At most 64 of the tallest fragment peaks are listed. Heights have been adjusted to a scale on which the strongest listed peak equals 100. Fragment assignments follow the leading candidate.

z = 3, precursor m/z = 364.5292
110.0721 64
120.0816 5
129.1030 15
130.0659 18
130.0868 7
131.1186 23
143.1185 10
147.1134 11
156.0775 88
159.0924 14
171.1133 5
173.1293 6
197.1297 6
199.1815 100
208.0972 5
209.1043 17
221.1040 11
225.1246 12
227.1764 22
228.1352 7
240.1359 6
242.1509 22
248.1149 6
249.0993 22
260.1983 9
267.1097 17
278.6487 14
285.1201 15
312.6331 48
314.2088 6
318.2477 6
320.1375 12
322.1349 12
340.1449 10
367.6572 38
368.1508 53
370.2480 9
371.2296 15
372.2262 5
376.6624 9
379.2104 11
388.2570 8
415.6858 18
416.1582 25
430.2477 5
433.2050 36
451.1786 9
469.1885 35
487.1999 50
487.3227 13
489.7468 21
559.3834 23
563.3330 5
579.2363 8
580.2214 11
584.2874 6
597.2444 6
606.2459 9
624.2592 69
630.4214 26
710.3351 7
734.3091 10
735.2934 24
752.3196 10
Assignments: 156.08 is y1 +H | 285.12 is y2 +E | 416.16 is y3 +M | 487.20 is y4 +A | 624.26 is y5 +H | 312.63 is y5(2+) | 752.32 is y6 +Q | 376.66 is y6(2+) | 433.21 is y7(2+) +L | 489.75 is y8(2+) +L | 227.18 is b2 +LL | 267.11 is y2-H2O | 469.19 is y4-H2O | 606.25 is y5-H2O | 734.31 is y6-H2O | 735.29 is y6-NH3 | 367.66 is y6-H2O(2+) | 368.15 is y6-NH3(2+) | 199.18 is a2 | 209.10 is internal HA | 242.15 is internal LQ | 340.14 is internal HAM | 379.21 is internal LQH | 110.07 is immonium H
Possible identities:
1. LLLQHAMEH, probability 99%
Mods: none
Chemical formula: C48H78N14O13S
Calculated monoisotopic mass: 1090.5593 Da
Mass error: +5.9 ppm
Cleavages seen: 8 of 8
Residues whose order the peaks leave open: none

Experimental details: The sample was obtained from Homo sapiens. Fragmentation mode: HCD.